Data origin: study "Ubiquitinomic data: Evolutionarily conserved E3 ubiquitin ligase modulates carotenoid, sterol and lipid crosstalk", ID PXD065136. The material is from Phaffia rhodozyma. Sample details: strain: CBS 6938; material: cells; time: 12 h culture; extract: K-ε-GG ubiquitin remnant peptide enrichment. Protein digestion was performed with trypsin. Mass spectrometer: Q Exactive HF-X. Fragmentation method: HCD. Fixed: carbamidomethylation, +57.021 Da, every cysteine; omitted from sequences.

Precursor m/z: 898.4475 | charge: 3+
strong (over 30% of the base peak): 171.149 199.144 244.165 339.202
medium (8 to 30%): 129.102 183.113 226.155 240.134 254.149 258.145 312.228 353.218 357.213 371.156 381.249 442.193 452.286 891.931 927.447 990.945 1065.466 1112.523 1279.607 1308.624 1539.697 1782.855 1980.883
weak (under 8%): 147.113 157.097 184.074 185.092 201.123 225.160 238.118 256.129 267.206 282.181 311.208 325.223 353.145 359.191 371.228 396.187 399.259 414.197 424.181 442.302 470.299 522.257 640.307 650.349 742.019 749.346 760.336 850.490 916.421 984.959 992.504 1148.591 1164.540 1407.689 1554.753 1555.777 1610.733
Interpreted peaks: y_1+ +K (147.113) | y_2+ +P (244.165) | y_3+ +D (359.191) | y_4+ +Y (522.257) | y_5+ +K (650.349) | y_8+ +NLD (992.504) | y_10+ +GV (1148.591) | y_11+ +C (1308.624) | y_12+ +V (1407.689) | y_13+ +F (1554.753) | y_15+ +PM (1782.855) | y_15++ (891.931) | y_16++ +A (927.447) | y_17++ +D (984.959) | y_20++ +PSA (1112.523) | b_2+ +VV (199.144) | b_3+ +I (312.228) | b_4+ +S (399.259) | b_5+ +A (470.299) | y_1-H2O+ (129.102) | y_2-H2O+ (226.155) | b_4-H2O+ (381.249) | b_5-H2O+ (452.286) | a_2+ (171.149) | a_5+ (442.302) | internal-GV (157.097) | internal-IS-H2O (183.113) | internal-PS (185.092) | internal-IS (201.123) | internal-SAP-H2O (238.118) | internal-SAP (256.129) | internal-LDK (357.213) | internal-PSAD (371.156) | internal-VISA (371.228) | internal-PSADA (442.193)
Top candidate: VVISAPSADAPMFVCGVNLDKYDPK
Estimated confidence: 99%
Elemental formula: C120H189N29O37S2 | Precursor mass error: -1.3 ppm | Explained intensity: 68% | Measured neutral mass: 2692.321 Da | Order not shown by the fragments: P6-A8, P11-M12, G16-V17, N18-D20